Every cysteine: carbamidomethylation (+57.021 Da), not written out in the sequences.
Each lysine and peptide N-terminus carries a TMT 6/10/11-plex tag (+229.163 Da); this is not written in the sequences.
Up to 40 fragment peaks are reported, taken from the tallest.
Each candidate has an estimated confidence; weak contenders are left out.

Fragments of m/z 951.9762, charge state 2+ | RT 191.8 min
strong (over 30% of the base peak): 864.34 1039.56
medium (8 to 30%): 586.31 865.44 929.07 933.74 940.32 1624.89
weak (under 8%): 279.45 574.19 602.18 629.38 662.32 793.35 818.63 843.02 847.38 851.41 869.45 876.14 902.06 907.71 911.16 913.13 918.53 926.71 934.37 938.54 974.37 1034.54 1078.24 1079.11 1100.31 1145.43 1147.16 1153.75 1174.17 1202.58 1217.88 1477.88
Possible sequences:
- IGEDPQGIPNNLM[Oxidation]PY	moderate
Peaks accounted for: 1039.56 (b8); 864.34 (y7); 1624.89 (b13); 865.44 (y7 13C); 926.71 (b7); 847.38 (y7-NH3); 1477.88 (b12); 869.45 (b6); 1145.43 (y10-NH3); 1034.54 (y9); 851.41 (b6-H2O)

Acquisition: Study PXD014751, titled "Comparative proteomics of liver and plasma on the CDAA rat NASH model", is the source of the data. Sample source (organism): Rattus norvegicus. Sample conditions: strain: Han Wistar (RjHan:WI); time: 12 weeks on diet; diet: CDAA and CSAA animals mixed in one TMT plex. Digestion was done with trypsin. Tandem mass spectra were obtained on Orbitrap Fusion Lumos by means of CID fragmentation. Fragment m/z values are accurate only to about 0.5.